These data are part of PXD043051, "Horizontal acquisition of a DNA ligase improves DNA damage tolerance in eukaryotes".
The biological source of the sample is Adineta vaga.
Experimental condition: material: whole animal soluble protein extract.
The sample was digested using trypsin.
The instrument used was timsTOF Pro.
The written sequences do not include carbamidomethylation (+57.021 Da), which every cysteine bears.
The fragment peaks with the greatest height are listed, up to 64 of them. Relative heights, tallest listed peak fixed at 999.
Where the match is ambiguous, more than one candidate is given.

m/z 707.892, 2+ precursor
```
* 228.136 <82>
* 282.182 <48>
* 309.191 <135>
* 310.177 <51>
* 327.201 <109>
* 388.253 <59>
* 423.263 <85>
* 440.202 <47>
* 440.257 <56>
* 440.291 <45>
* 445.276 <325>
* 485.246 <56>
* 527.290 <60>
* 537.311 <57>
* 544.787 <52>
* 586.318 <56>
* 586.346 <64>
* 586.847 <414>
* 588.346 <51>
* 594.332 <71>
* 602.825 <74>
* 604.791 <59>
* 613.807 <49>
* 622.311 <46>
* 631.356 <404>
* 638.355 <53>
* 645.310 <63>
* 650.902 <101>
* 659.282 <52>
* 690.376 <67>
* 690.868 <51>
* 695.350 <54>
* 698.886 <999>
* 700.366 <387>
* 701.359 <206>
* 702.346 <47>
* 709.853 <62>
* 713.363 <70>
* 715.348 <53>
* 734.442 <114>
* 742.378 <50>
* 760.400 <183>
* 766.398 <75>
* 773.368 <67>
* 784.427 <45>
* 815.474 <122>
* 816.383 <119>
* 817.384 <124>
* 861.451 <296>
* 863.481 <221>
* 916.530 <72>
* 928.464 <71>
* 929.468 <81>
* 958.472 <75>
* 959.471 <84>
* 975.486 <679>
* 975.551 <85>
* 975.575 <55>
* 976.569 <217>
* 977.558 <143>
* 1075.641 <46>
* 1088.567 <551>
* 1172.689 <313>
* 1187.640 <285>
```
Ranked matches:
1) QVVINTEWGALGK, 0.99
Molecular formula: C64H103N17O19; Bond coverage: 8 of 12
Annotated peaks:
b2: 228.136
b3-18: 309.191
b3-17: 310.177
b3: 327.201
y4: 388.253
b4-17: 423.263
b4: 440.291
y5: 445.276
b5-17: 537.311
y10^2: 544.787
y11^2: 594.332
y6: 631.356
b6-17: 638.355
prec-18^2: 698.886
y7-18: 742.378
y7: 760.400
b7-18: 766.398
b7: 784.427
y8: 861.451
y9-17: 958.472
y9-17+i: 959.471
y9: 975.486
y10: 1088.567
y11: 1187.640